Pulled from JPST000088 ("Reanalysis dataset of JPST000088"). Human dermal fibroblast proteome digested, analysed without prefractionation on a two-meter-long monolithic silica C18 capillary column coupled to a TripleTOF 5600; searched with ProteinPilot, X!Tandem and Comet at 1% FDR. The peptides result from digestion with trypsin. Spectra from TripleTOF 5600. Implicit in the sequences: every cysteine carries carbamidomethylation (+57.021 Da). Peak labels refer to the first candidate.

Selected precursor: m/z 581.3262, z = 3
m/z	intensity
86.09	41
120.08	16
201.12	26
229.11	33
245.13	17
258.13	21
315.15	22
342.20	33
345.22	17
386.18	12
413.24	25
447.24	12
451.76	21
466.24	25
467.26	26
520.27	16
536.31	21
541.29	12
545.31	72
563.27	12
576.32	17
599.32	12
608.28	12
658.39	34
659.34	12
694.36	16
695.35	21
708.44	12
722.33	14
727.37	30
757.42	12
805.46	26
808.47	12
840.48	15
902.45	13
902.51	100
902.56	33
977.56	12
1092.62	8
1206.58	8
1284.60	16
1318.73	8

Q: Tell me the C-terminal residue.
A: Arginine, symbol R.

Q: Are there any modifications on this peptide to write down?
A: No, none to report.

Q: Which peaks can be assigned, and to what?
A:
345.22	y(3)
545.31	y(5)
658.39	y(6)
805.46	y(7)
902.51	y(8)
451.76	y(8)++
757.42	y(13)++
342.20	b(3)
413.24	b(4)
599.32	b(5)
727.37	b(6)
245.13	int. PF
258.13	int. AW
386.18	int. AWQ
86.09	immonium L/I

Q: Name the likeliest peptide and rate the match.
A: DLIAWQIPFLAEGIR (confidence 0.99)

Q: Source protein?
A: Dedicator of cytokinesis protein 1 (DOCK1, Q14185), residues 1566 to 1580.

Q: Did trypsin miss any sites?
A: The peptide contains none.

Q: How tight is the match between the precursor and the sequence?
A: Theory gives m/z 581.3260; the error is then +0.3 ppm.